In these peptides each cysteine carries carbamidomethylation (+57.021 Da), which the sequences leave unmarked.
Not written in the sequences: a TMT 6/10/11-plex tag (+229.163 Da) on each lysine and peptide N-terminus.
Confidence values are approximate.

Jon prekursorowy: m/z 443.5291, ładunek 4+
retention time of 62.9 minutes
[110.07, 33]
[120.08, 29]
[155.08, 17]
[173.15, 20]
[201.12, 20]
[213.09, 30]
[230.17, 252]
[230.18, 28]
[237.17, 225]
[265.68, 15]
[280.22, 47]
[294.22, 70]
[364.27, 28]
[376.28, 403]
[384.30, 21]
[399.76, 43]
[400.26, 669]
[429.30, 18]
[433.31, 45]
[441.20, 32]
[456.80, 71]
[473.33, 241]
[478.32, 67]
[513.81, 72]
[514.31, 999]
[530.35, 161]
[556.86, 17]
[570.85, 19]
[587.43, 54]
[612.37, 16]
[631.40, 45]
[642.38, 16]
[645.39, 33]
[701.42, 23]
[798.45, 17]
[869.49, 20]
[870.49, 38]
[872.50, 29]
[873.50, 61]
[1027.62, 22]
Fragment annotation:
  514.31 b5(2+)
  400.26 b3(2+)
  376.28 y1
  230.17 whole tag
  473.33 y2
  237.17 y2(2+)
  530.35 y3
  456.80 b4(2+)
  294.22 b1(2+)
  587.43 b1
  631.40 y4
  441.20 internal PDID
  213.09 internal PD
  1027.62 b5
  570.85 b6(2+)
  155.08 internal GP
  612.37 b7-H2O(2+)
  265.68 y3(2+)
Proposed peptide: KPDIDITGPK [almost certain]
Modified residues: only the fixed ones; Calculated mass: 1770.0860 Da; Precursor mass error: +0.7 ppm; Share of listed intensity explained: 82%; Bonds covered: 8 of 9; From protein: Neuroblast differentiation-associated protein AHNAK (AHNAK, Q09666); Residues: 3375-3384; Protein's organism: Homo sapiens

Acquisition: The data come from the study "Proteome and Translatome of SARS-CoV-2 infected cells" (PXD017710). Origin (species): Homo sapiens. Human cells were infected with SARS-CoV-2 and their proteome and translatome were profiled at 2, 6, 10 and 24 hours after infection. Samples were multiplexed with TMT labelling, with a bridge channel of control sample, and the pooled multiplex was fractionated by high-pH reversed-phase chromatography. Sample conditions: run type: fraction series; material: cells; fraction: 5. enzyme=trypsin. Acquired on Q Exactive HF with HCD.